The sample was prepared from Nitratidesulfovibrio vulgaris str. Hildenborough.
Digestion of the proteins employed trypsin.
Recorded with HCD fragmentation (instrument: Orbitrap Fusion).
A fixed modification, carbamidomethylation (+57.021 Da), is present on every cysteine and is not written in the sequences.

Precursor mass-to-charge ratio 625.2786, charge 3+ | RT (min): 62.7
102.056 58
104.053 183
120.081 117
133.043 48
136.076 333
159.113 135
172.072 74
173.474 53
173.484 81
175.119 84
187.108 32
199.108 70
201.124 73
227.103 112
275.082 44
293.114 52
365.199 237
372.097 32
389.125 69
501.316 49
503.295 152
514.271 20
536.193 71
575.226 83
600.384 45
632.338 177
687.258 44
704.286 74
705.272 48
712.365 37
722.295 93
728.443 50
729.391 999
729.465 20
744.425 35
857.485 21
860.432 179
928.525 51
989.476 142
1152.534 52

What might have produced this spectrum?
SVCNNFYEMPENTIR - 99%

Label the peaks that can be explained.
102.056 immonium E | 104.053 immonium M | 120.081 immonium F | 133.043 immonium C(cam) | 136.076 immonium Y | 159.113 a2 | 175.119 y1 | 187.108 b2 | 199.108 int PE-28 | 227.103 int PE | 275.082 int CN | 293.114 int YE | 365.199 y6(2+) | 389.125 int CNN | 503.295 y4 | 536.193 int CNNF | 575.226 b5 | 632.338 y5 | 704.286 b6-18 | 705.272 b6-17 | 712.365 y6-17 | 722.295 b6 | 729.391 y6 | 860.432 y7 | 989.476 y8 | 1152.534 y9

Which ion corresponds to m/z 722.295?
The peak at m/z 722.295 is b6: the first 6 residues (SVCNNF), charge 1+.